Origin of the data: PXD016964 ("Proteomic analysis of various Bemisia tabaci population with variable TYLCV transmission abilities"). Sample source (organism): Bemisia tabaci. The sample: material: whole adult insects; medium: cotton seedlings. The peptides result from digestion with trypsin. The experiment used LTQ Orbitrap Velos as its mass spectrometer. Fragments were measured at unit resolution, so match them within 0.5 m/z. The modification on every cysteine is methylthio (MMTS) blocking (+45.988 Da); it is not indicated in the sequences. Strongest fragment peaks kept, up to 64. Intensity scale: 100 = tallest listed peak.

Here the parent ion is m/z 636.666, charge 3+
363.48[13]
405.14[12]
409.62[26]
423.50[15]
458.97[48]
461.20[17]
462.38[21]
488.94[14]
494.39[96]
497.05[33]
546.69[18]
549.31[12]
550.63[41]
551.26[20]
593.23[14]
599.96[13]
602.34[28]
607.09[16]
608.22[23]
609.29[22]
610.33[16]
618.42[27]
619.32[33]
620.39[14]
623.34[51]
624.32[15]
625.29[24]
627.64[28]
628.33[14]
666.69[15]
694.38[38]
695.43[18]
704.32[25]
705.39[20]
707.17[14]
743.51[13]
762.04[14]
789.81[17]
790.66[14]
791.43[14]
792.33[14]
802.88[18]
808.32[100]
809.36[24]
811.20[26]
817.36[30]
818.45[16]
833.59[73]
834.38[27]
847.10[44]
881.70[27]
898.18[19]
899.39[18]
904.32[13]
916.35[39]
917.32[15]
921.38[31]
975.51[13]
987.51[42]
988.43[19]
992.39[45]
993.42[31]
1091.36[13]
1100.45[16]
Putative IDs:
- SQFVNQLVAINAEAEFK [99%]
Modifications: none
Observed mass: 1906.976 Da
Annotation:
363.48[13] [n/a]
405.14[12] [y3-H2O or y7 2+]
409.62[26] [n/a]
423.50[15] [n/a]
458.97[48] [b8 2+]
461.20[17] [y8 2+]
462.38[21] [b4]
488.94[14] [n/a]
494.39[96] [b9 2+ or y4]
497.05[33] [y9 2+]
546.69[18] [n/a]
549.31[12] [n/a]
550.63[41] [b10 2+]
551.26[20] [n/a]
593.23[14] [n/a]
599.96[13] [n/a]
602.34[28] [n/a]
607.09[16] [n/a]
608.22[23] [n/a]
609.29[22] [n/a]
610.33[16] [n/a]
618.42[27] [n/a]
619.32[33] [n/a]
620.39[14] [n/a]
623.34[51] [y5]
624.32[15] [y5 13C]
625.29[24] [n/a]
627.64[28] [n/a]
628.33[14] [n/a]
666.69[15] [y12 2+]
694.38[38] [y6]
695.43[18] [y6 13C]
704.32[25] [b6]
705.39[20] [n/a]
707.17[14] [n/a]
743.51[13] [b14 2+]
762.04[14] [n/a]
789.81[17] [n/a]
790.66[14] [n/a]
791.43[14] [n/a]
792.33[14] [n/a]
802.88[18] [n/a]
808.32[100] [y7]
809.36[24] [y7 13C]
811.20[26] [n/a]
817.36[30] [b7]
818.45[16] [b7 13C]
833.59[73] [n/a]
834.38[27] [n/a]
847.10[44] [y15 2+]
881.70[27] [b16 2+]
898.18[19] [n/a]
899.39[18] [n/a]
904.32[13] [n/a]
916.35[39] [b8]
917.32[15] [b8 13C]
921.38[31] [y8]
975.51[13] [n/a]
987.51[42] [b9]
988.43[19] [b9 13C]
992.39[45] [y9]
993.42[31] [y9 13C]
1091.36[13] [y10]
1100.45[16] [b10]